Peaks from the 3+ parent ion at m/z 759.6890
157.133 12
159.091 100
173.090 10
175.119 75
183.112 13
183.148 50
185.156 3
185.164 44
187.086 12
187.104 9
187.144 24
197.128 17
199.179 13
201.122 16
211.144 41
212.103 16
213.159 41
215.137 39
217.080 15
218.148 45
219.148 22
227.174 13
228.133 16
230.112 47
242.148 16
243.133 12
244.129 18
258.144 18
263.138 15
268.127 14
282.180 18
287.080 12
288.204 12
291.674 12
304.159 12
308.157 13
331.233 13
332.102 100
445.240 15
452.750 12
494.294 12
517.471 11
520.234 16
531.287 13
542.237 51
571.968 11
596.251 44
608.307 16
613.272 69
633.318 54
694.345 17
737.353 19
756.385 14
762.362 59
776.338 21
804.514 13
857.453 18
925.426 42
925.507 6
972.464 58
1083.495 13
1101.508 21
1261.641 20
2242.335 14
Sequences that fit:
#1 (cam)-C(cam)NPIAYWTLEDTFDYIAK (75%)
Observed mass: 2276.045 Da
Explained peaks: y2 at 218.148, y3 at 331.233, y4 at 494.294, y6 at 756.385, y8 at 972.464, y9 at 1101.508, b2 at 332.102, b4 at 542.237, b5 at 613.272, b6 at 776.338, y2-NH3 at 201.122, y9-H2O at 1083.495, b5-NH3 at 596.251, int. PIA at 282.180, int. PIAY at 445.240, imm(W) at 159.091

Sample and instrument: The sample material stems from Phaeodactylum tricornutum. Recorded for this sample: material: cells. Digestion enzyme: trypsin. Data were collected on Q Exactive Plus.